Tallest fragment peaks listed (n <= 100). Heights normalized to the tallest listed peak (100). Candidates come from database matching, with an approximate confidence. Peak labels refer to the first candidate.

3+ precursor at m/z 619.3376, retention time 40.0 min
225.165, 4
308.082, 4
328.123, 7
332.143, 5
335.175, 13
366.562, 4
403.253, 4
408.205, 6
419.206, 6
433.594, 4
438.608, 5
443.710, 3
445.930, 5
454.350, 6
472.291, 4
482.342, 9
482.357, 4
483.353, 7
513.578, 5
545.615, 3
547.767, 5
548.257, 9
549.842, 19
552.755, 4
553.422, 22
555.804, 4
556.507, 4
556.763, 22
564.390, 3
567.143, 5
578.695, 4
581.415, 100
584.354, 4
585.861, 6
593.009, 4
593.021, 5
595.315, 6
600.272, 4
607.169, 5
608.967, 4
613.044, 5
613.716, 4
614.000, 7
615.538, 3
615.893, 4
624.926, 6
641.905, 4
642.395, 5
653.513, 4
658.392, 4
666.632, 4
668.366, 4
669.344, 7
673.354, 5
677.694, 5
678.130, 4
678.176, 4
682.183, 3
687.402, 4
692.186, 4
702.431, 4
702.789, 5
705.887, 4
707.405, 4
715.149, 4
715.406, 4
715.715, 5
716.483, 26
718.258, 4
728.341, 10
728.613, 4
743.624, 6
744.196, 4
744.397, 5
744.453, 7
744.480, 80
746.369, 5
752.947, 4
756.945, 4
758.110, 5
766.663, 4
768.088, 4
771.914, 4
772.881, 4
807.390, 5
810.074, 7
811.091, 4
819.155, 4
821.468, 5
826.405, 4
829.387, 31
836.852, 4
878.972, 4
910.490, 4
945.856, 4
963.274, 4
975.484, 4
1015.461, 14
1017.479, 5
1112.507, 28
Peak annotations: b5 = 581.415, b6 = 744.480, y6 = 829.387, y8 = 1112.507, a6 = 716.483, y8^2+ = 556.763, a5 = 553.422, y7 = 1015.461, y5 = 728.341, y8-NH3^2+ = 548.257, b4 = 482.342, PWTQR internal = 669.344, a4 = 454.350, y8-H2O^2+ = 547.767, y4 = 600.272, b5-NH3 = 564.390
Proposed peptide: RLLVVYPWTQRYFD
Confidence: 0.99
Modified residues: none; Formula: C90H130N22O21; Theoretical neutral mass: 1854.9781 Da; Error: +6.9 ppm; Share of listed intensity explained: 48%; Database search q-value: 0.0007

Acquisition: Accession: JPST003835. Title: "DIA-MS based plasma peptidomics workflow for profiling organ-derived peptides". Derived from Mus musculus. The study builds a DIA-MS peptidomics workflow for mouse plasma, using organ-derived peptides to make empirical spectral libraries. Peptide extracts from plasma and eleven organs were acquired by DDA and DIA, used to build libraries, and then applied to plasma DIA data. Recorded for this sample: material: kidney; extract: endogenous peptide extract. The workflow contained no protease digestion step. Spectrometer: timsTOF HT.